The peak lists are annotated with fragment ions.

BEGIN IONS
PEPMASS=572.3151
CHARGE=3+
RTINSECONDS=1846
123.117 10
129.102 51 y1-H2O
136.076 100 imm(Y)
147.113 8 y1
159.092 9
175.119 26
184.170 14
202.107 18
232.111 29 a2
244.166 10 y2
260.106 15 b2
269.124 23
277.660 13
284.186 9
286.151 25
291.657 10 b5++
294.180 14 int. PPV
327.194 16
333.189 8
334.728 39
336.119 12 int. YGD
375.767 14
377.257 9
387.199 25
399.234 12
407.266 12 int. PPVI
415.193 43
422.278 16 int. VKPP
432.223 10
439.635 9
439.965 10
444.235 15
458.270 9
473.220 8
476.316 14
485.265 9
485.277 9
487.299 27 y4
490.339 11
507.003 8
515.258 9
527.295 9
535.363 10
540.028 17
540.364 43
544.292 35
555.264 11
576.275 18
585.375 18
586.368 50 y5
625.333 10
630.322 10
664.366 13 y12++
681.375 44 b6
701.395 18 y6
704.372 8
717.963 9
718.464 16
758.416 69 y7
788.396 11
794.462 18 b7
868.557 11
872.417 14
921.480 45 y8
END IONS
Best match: C[Carbamidomethyl]VKPPVIYGDVSRPK (99%)
Precursor mass error: -0.1 ppm
Matched intensity: 45%
Backbone bonds with an ion: 11 of 14
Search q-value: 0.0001
Measured neutral mass: 1713.923 Da
Order not shown by the fragments: C1-V2, S12-R13

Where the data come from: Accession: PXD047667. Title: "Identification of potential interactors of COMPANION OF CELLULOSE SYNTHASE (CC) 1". Origin (species): Arabidopsis thaliana. Experimental condition: material: seedlings; time: 10 days growth; medium: liquid half-strength Murashige and Skoog with 1% sucrose; extract: microsomal fraction, anti-GFP immunoprecipitation. The digestion used trypsin. Instrument: Q Exactive HF (fragmentation by HCD).